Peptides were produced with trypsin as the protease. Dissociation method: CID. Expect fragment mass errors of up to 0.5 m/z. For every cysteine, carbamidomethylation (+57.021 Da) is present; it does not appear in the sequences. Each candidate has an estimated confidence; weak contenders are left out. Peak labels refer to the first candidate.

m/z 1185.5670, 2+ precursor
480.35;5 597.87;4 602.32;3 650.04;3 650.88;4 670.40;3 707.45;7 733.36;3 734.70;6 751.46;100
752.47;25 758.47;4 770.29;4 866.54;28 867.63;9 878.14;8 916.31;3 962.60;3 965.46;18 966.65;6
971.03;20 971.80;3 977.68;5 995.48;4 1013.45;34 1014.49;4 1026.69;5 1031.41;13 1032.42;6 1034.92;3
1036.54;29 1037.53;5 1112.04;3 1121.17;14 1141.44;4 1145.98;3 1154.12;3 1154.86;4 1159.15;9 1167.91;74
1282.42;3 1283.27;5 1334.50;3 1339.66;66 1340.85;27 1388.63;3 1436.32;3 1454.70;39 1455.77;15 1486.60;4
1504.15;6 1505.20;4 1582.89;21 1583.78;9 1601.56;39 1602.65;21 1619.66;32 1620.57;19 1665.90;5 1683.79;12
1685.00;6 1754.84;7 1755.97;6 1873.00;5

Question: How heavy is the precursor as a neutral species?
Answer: 2369.119 Da; that is (m/z − 1.00728) times 2.

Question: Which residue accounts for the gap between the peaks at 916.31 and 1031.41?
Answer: The separation is 115.10, consistent with aspartate (D) at residue mass 115.03.

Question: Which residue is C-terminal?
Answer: R = arginine.

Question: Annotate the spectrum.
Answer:
y(4) 480.35
y(7) +TGI 751.46
y(8) +D 866.54
y(9) +V 965.46
y(10) +A 1036.54
y(13) +GVF 1339.66
y(14) +D 1454.70
y(15) +K 1582.89
y(16) +T 1683.79
y(17) +A 1754.84
y(17)++ 878.14
y(19)++ +GE 971.03
y(22)++ +GNE 1121.17
b(9) 916.31
b(10) +D 1031.41
b(13) +GVF 1334.50
b(16) +AVD 1619.66
y(7)-H2O 733.36
y(16)-H2O 1665.90
y(22)-H2O++ 1112.04
b(8)-H2O 770.29
b(10)-H2O 1013.45
b(14)-NH3 1388.63
b(15)-H2O 1486.60
y(7) M+1 752.47
y(8) M+1 867.63
y(9) M+1 966.65
b(10) M+1 1032.42
y(10) M+1 1037.53
y(13) M+1 1340.85
y(14) M+1 1455.77
y(15) M+1 1583.78
b(16) M+1 1620.57
y(17) M+1 1755.97

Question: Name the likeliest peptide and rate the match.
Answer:
1) EGNEGEATKDGVFAVDTGIFTGR - high

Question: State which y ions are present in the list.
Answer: y4, y7, y8, y9, y10, y13, y14, y15, y16, y17, y19 and y22.

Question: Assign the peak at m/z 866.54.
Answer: The signal at m/z 866.54 is annotated y(8): the last 8 residues (DTGIFTGR), charge 1+.

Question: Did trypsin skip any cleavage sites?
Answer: 1 altogether: after K9.

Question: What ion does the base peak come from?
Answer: m/z 751.46 is identified as y(7), representing the last 7 residues (TGIFTGR), charge 1+.